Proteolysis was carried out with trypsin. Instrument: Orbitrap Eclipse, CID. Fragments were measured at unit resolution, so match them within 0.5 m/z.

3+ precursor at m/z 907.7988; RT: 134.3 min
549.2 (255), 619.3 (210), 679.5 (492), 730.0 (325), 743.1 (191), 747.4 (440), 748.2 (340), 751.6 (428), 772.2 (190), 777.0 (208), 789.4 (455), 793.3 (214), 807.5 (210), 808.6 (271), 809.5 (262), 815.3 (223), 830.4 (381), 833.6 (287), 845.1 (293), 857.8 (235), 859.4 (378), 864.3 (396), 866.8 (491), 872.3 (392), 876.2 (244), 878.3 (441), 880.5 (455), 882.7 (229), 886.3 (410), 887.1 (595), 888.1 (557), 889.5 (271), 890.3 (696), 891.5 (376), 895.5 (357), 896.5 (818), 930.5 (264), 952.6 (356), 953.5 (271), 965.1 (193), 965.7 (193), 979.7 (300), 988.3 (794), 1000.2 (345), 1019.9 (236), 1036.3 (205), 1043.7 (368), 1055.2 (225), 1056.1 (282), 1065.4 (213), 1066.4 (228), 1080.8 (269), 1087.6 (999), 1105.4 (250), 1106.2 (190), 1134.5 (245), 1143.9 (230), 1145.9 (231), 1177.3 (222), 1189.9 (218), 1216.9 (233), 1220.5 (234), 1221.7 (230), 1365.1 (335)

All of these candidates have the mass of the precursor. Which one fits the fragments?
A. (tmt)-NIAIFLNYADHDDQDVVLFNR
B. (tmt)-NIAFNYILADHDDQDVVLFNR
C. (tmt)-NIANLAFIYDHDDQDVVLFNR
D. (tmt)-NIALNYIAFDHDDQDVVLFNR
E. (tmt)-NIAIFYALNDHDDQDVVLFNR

Pick B, (tmt)-NIAFNYILADHDDQDVVLFNR. Ion matches (b and y): 15 for A, 18 for B, 14 for C, 14 for D and 15 for E.

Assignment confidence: 99%
Annotated peaks: 549.2 y4, 747.4 y6, 1105.4 y9, 1220.5 y10, 679.5 y11++, 1189.9 y20++, 789.4 b5, 952.6 b6, 751.6 b11++, 866.8 b13++, 930.5 b14++, 988.3 b15++, 1143.9 b18++, 953.5 b6 13C, 1106.2 y9 13C